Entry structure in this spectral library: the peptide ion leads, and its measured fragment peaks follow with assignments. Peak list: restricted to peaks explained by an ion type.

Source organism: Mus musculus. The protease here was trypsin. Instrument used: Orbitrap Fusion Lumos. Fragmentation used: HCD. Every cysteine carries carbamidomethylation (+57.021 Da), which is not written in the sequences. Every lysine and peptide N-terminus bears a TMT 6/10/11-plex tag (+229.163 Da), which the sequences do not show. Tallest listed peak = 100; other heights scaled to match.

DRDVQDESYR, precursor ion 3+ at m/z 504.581
- 136.075 | 66 (imm(Y));
- 158.092 | 22 (y1-NH3);
- 175.119 | 58 (y1);
- 230.170 | 14 (cleaved tag);
- 251.152 | 14 (b2 2+);
- 308.666 | 46 (b3 2+);
- 321.154 | 14 (y2-NH3);
- 338.182 | 18 (y2);
- 345.197 | 25 (b1);
- 425.214 | 43 (y3);
- 479.743 | 56 (b6 2+);
- 484.270 | 10 (b2-NH3);
- 544.264 | 35 (b7 2+);
- 554.256 | 65 (y4);
- 587.781 | 15 (b8 2+);
- 599.299 | 100 (b3-NH3);
- 669.285 | 52 (y5);
- 698.365 | 22 (b4-NH3);
- 780.319 | 33 (y6-NH3);
- 797.341 | 22 (y6);
- 896.409 | 14 (y7)
Chance of being right: 99%

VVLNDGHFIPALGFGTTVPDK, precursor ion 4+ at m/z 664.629
- 120.081 | 26 (imm(F));
- 141.102 | 2 (internal PA-CO);
- 169.097 | 4 (internal PA);
- 177.102 | 4 (internal GF-CO);
- 205.097 | 4 (internal GF);
- 230.170 | 10 (cleaved tag);
- 282.181 | 3 (internal IPA);
- 294.681 | 15 (y3 2+);
- 301.244 | 2 (a1);
- 329.238 | 3 (b1);
- 339.202 | 5 (internal PALG);
- 342.156 | 2 (internal GHF);
- 376.276 | 37 (y1);
- 428.307 | 5 (b2);
- 482.774 | 46 (b7 2+);
- 486.271 | 2 (internal PALGF);
- 491.303 | 19 (y2);
- 541.391 | 3 (b3);
- 547.304 | 2 (y8 2+);
- 556.309 | 45 (b8 2+);
- 588.355 | 100 (y3);
- 603.846 | 2 (b9-H2O 2+);
- 612.850 | 39 (b9 2+);
- 655.434 | 3 (b4);
- 661.377 | 4 (b10 2+);
- 687.424 | 6 (y4);
- 696.896 | 21 (b11 2+);
- 753.438 | 4 (b12 2+);
- 753.939 | 4 (b12 2+ 13C);
- 770.461 | 12 (b5);
- 781.948 | 11 (b13 2+);
- 782.449 | 16 (b13 2+ 13C);
- 788.471 | 2 (y5);
- 827.482 | 24 (b6);
- 936.546 | 3 (a7);
- 964.541 | 14 (b7);
- 1083.614 | 4 (a8);
- 1111.609 | 15 (b8);
- 1196.699 | 2 (a9);
- 1224.693 | 17 (b9)
Chance of being right: 99%

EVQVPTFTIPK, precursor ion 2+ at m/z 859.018
- 120.081 | 3 (imm(F));
- 171.113 | 1 (internal PT-CO);
- 181.097 | 2 (internal PT-H2O);
- 199.108 | 3 (internal PT);
- 228.134 | 2 (internal VQ);
- 230.170 | 24 (cleaved tag);
- 328.165 | 2 (internal PTF-H2O);
- 331.218 | 8 (a1);
- 346.176 | 2 (internal PTF);
- 359.213 | 24 (b1);
- 376.276 | 11 (y1);
- 430.286 | 8 (a2);
- 447.224 | 6 (internal PTFT);
- 458.281 | 25 (b2);
- 473.328 | 100 (y2);
- 558.344 | 12 (a3);
- 560.307 | 1 (internal PTFTI);
- 586.339 | 94 (b3);
- 586.412 | 9 (y3);
- 657.413 | 18 (a4);
- 685.408 | 52 (b4);
- 687.459 | 5 (y4);
- 834.528 | 4 (y5);
- 865.496 | 2 (b6-H2O);
- 883.508 | 5 (b6);
- 935.576 | 2 (y6);
- 1002.580 | 3 (a7);
- 1012.565 | 2 (b7-H2O);
- 1014.617 | 3 (y7-H2O);
- 1030.576 | 6 (b7);
- 1032.628 | 25 (y7);
- 1103.628 | 1 (a8);
- 1113.612 | 5 (b8-H2O);
- 1131.622 | 10 (b8);
- 1131.700 | 2 (y8);
- 1226.696 | 3 (b9-H2O);
- 1244.707 | 5 (b9);
- 1259.754 | 2 (y9)
Chance of being right: 99%

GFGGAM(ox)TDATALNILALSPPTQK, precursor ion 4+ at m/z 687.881
- 120.081 | 17 (imm(F));
- 157.133 | 7 (internal AL-CO);
- 185.128 | 8 (internal AL);
- 200.139 | 8 (internal LN-CO);
- 228.134 | 18 (internal LN);
- 230.170 | 37 (cleaved tag);
- 299.171 | 10 (internal ALN);
- 341.218 | 9 (internal LNI);
- 351.721 | 20 (y4 2+);
- 376.275 | 73 (y1);
- 391.242 | 8 (y5-H2O 2+);
- 400.247 | 81 (y5 2+);
- 412.255 | 8 (internal ALNI);
- 491.281 | 9 (b3);
- 504.334 | 28 (y2);
- 548.303 | 34 (b4);
- 591.345 | 17 (a5);
- 605.381 | 39 (y3);
- 619.340 | 89 (b5);
- 702.379 | 7 (b6-CH4SO);
- 702.434 | 72 (y4);
- 766.375 | 29 (b6);
- 799.487 | 100 (y5);
- 867.422 | 6 (b7);
- 886.518 | 26 (y6);
- 918.451 | 8 (b8-CH4SO);
- 982.449 | 12 (b8);
- 983.453 | 14 (b8 13C);
- 1053.485 | 8 (b9);
- 1054.489 | 9 (b9 13C);
- 1070.636 | 7 (y8);
- 1154.533 | 7 (b10);
- 1155.536 | 7 (b10 13C);
- 1225.569 | 8 (b11);
- 1226.570 | 10 (b11 13C)
Chance of being right: 99%

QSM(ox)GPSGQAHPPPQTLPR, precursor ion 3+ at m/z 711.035
- 230.170 | 5 (cleaved tag);
- 255.145 | 3 (y2-NH3);
- 272.172 | 3 (y2);
- 330.233 | 2 (a1);
- 356.212 | 5 (y6 2+);
- 358.229 | 4 (b1);
- 404.737 | 22 (y7 2+);
- 417.266 | 2 (a2);
- 445.262 | 3 (b2);
- 453.264 | 11 (y8 2+);
- 486.304 | 2 (y4);
- 528.298 | 2 (b3-CH4SO);
- 537.303 | 2 (internal PPQTL);
- 585.319 | 7 (b4-CH4SO);
- 592.297 | 5 (b3);
- 613.793 | 2 (b10 2+);
- 614.361 | 3 (y5);
- 634.353 | 2 (internal PPPQTL);
- 649.318 | 13 (b4);
- 689.703 | 7 (prec-CH4SO 3+);
- 769.403 | 3 (b6-CH4SO);
- 791.441 | 3 (y7-NH3);
- 808.468 | 28 (y7);
- 826.426 | 6 (b7-CH4SO);
- 887.508 | 2 (y8-H2O);
- 888.494 | 6 (y8-NH3);
- 890.423 | 5 (b7);
- 905.520 | 100 (y8);
- 954.483 | 16 (b8-CH4SO);
- 1018.483 | 12 (b8);
- 1025.521 | 23 (b9-CH4SO);
- 1042.578 | 6 (y9);
- 1061.524 | 4 (a9);
- 1089.519 | 17 (b9);
- 1113.617 | 2 (y10);
- 1162.580 | 7 (b10-CH4SO);
- 1226.579 | 2 (b10)
Chance of being right: 99%